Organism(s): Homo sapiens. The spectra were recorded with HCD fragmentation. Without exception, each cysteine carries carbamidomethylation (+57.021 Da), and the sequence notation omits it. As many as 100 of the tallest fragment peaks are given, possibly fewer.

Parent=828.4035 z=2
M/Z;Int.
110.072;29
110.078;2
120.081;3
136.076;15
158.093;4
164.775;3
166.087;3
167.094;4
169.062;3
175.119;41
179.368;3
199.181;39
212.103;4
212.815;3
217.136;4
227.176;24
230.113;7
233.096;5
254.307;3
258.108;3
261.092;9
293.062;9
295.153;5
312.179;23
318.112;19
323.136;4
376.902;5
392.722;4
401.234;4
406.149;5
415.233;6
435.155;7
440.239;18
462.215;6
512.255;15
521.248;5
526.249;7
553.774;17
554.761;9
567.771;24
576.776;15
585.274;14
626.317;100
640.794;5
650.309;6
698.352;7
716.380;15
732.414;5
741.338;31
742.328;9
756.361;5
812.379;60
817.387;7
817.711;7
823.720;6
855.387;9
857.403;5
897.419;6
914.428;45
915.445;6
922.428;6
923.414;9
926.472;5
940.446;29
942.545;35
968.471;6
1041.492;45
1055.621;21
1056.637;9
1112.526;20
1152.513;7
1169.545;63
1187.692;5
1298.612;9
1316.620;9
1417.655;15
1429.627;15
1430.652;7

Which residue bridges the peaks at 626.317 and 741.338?
The residue matching the gap of 115.021 is aspartate (D), residue mass 115.027.

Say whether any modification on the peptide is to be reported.
No.

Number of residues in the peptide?
14 residues.

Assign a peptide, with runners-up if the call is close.
LIMEGATQADWQHR
Assignment confidence: near certain
Lower-ranked matches: none

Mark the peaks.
{"110.07": "imm. H", "158.09": "y(1)-NH3", "175.12": "y(1)", "199.18": "a(2)", "212.10": "int(TQ-H2O)", "227.18": "b(2)", "230.11": "int(TQ)", "233.10": "int(ME-CO)", "258.11": "int(EGA)", "261.09": "int(ME)", "295.15": "y(2)-NH3", "312.18": "y(2)", "318.11": "int(MEG)", "440.24": "y(3)", "462.22": "y(7)-NH3(2+)", "521.25": "y(8)(2+)", "585.27": "y(10)(2+)", "626.32": "y(4)", "640.79": "y(11)-H2O(2+)", "698.35": "b(7)-H2O", "741.34": "y(5)", "812.38": "y(6)", "922.43": "y(7)-H2O", "923.41": "y(7)-NH3", "940.45": "y(7)", "1041.49": "y(8)", "1112.53": "y(9)", "1152.51": "y(10)-NH3", "1169.55": "y(10)", "1429.63": "y(12)"}

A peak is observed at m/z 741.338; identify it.
m/z 741.338 is assigned as y(5), that is, the last 5 residues (DWQHR), charge 1+.

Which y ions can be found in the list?
y1, y2, y3, y4, y5, y6, y7, y8, y9, y10 and y12.

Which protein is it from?
Alpha-ketoglutarate-dependent dioxygenase alkB homolog 3 (ALKBH3, Q96Q83), residues 245 to 258.